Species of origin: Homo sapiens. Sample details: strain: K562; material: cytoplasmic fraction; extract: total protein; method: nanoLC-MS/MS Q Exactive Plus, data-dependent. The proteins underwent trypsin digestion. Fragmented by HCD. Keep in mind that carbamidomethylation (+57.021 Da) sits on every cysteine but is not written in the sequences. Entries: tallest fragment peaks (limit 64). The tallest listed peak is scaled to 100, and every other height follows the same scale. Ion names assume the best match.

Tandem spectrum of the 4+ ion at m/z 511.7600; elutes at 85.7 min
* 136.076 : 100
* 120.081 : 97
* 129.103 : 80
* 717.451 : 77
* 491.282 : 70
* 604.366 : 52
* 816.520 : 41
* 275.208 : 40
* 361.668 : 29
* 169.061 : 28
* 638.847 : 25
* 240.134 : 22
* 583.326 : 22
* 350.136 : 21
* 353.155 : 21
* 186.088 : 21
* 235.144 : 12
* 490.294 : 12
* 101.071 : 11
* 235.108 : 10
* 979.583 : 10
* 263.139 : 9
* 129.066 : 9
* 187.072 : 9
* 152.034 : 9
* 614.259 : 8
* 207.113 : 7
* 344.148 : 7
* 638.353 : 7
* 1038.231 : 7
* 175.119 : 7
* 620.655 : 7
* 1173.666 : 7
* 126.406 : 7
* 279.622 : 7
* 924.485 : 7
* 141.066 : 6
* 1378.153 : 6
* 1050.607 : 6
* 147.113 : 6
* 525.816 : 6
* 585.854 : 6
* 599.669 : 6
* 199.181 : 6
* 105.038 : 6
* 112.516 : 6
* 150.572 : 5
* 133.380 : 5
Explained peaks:
136.076 → imm. Y
120.081 → imm. F
129.103 → y1-H2O
717.451 → y6
491.282 → y4
604.366 → y5
816.520 → y7
275.208 → y2
169.061 → b2-NH3
638.847 → y11-NH3^2
583.326 → y10^2
350.136 → int DAY
186.088 → b2
235.144 → int YV-CO
490.294 → y8^2
101.071 → imm. Q
235.108 → int AY
979.583 → y8
263.139 → int YV
187.072 → int DA
614.259 → b10^2
207.113 → int AY-CO
638.353 → y11-H2O^2
147.113 → y1
525.816 → y9^2
Call: GQKCEFQDAYVLLSEKK with an M+1 precursor, probability 85% / something else, probability 15%
Modifications: only the fixed ones
Theoretical neutral mass: 2042.0143 Da
Matched intensity: 79%
Order not shown by the fragments: G1-Q2, K3-Q7, S14-E15